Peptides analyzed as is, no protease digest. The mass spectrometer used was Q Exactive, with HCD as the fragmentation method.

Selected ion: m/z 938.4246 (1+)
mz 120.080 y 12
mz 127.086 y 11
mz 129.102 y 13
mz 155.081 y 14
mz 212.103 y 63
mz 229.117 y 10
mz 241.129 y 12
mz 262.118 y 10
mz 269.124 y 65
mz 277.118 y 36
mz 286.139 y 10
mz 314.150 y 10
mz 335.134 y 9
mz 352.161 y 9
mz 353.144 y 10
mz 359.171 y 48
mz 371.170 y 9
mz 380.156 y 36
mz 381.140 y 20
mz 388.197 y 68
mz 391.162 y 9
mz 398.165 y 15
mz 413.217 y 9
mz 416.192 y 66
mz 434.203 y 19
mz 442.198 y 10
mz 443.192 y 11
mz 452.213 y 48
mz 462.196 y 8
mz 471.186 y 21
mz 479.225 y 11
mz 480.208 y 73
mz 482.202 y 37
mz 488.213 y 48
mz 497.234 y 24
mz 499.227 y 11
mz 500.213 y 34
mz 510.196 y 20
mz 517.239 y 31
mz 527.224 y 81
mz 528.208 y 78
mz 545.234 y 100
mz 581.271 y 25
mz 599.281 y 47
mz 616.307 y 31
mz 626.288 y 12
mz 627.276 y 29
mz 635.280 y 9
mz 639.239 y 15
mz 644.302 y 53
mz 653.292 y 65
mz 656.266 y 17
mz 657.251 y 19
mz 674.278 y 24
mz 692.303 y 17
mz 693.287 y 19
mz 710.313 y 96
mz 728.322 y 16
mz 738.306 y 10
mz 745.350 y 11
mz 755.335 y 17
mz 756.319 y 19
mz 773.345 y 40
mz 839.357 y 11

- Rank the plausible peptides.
  VEGPNFEF
ID confidence: high
Other contenders: none

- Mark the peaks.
  120.080 immonium F, 229.117 b2, 269.124 int. GPN, 277.118 y2-H2O, 286.139 b3, 359.171 int. PNF, 391.162 int. NFE, 398.165 int. EGPN, 416.192 int. GPNF, 442.198 y3, 479.225 b5-H2O, 480.208 b5-NH3, 488.213 int. PNFE, 497.234 b5, 616.307 a6, 626.288 b6-H2O, 627.276 b6-NH3, 635.280 y5-H2O, 644.302 b6, 653.292 y5, 692.303 y6-H2O, 693.287 y6-NH3, 710.313 y6, 745.350 a7, 755.335 b7-H2O, 756.319 b7-NH3, 773.345 b7, 839.357 y7

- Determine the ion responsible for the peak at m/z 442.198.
  m/z 442.198 is identified as y3, representing the last 3 residues (FEF), charge 1+.

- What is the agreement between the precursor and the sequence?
  The m/z calculates to 938.4254, so the error is -0.9 ppm.